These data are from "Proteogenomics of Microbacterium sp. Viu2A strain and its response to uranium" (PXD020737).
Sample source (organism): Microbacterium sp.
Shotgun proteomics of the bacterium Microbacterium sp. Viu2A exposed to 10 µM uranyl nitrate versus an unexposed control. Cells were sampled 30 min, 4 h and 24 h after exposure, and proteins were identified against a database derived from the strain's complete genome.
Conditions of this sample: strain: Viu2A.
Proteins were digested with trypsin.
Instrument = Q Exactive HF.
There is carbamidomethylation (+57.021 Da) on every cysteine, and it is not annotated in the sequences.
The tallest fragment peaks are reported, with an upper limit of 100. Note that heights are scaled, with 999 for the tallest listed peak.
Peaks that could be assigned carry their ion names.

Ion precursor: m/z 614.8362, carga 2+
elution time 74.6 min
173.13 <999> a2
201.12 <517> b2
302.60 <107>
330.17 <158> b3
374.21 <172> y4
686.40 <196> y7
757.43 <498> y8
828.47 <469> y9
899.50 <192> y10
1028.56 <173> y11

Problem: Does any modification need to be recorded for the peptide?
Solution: No, there is none to report.

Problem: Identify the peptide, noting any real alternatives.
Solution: SIEAAAQAIAAGR (confidence 99%)

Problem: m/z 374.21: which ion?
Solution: It is y4 at m/z 374.21: the last 4 residues (AAGR), charge 1+.